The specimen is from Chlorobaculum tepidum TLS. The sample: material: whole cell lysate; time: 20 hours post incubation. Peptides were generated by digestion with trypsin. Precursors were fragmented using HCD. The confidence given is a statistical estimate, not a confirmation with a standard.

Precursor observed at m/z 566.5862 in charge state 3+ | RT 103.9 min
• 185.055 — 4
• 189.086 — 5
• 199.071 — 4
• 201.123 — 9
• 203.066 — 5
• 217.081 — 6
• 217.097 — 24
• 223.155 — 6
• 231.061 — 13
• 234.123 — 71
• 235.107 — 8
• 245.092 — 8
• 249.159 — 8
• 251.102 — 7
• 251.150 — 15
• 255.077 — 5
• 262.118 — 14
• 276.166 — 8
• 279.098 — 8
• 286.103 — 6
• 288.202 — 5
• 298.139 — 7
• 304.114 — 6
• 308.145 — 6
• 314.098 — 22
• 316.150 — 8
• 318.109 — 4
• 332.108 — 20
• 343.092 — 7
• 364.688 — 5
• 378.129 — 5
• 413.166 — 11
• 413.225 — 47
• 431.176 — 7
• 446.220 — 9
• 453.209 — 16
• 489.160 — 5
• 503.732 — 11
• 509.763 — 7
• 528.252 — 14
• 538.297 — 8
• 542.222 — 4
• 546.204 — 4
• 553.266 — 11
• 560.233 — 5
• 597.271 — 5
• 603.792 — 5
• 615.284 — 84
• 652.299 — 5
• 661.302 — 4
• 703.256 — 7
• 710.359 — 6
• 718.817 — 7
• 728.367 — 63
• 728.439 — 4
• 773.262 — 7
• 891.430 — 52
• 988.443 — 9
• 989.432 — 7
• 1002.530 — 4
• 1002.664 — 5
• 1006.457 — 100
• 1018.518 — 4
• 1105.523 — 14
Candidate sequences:
- NFDDTVDYLSDHTR (0.99)
Elemental formula: C72H104N20O28; Calculated mass: 1696.7329 Da; Bond coverage: 11 of 13; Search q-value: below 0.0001; Protein: DUF1997 domain-containing protein (CT0122, Q8KG46); Location: 19-32; Organism: Chlorobaculum tepidum; Precursor neutral mass: 1696.737 Da; Order not fixed by the main ion series: N1-F2, T13-R14
Matched peaks:
• 185.055 — 4 <internal SD-H2O>
• 189.086 — 5 <internal DT-CO>
• 199.071 — 4 <internal DT-H2O>
• 201.123 — 9 <internal TV>
• 203.066 — 5 <internal SD>
• 217.081 — 6 <internal DT>
• 217.097 — 24 <?>
• 223.155 — 6 <?>
• 231.061 — 13 <internal DD>
• 234.123 — 71 <a2>
• 235.107 — 8 <?>
• 245.092 — 8 <b2-NH3>
• 249.159 — 8 <?>
• 251.102 — 7 <internal DY-CO>
• 251.150 — 15 <?>
• 255.077 — 5 <?>
• 262.118 — 14 <b2>
• 276.166 — 8 <y2>
• 279.098 — 8 <internal DY>
• 286.103 — 6 <?>
• 288.202 — 5 <?>
• 298.139 — 7 <internal DTV-H2O>
• 304.114 — 6 <?>
• 308.145 — 6 <y5²⁺>
• 314.098 — 22 <internal DDT-H2O>
• 316.150 — 8 <internal DTV>
• 318.109 — 4 <?>
• 332.108 — 20 <internal DDT>
• 343.092 — 7 <?>
• 364.688 — 5 <y6²⁺>
• 378.129 — 5 <internal FDD>
• 413.166 — 11 <?>
• 413.225 — 47 <y3>
• 431.176 — 7 <internal DDTV>
• 446.220 — 9 <y7²⁺>
• 453.209 — 16 <internal LSDH>
• 489.160 — 5 <?>
• 503.732 — 11 <y8²⁺>
• 509.763 — 7 <?>
• 528.252 — 14 <y4>
• 538.297 — 8 <?>
• 542.222 — 4 <?>
• 546.204 — 4 <?>
• 553.266 — 11 <y9²⁺>
• 560.233 — 5 <?>
• 597.271 — 5 <y5-H2O>
• 603.792 — 5 <y10²⁺>
• 615.284 — 84 <y5>
• 652.299 — 5 <y11-H2O²⁺>
• 661.302 — 4 <y11²⁺>
• 703.256 — 7 <?>
• 710.359 — 6 <y6-H2O>
• 718.817 — 7 <y12²⁺>
• 728.367 — 63 <y6>
• 728.439 — 4 <?>
• 773.262 — 7 <?>
• 891.430 — 52 <y7>
• 988.443 — 9 <y8-H2O>
• 989.432 — 7 <y8-NH3>
• 1002.530 — 4 <?>
• 1002.664 — 5 <?>
• 1006.457 — 100 <y8>
• 1018.518 — 4 <?>
• 1105.523 — 14 <y9>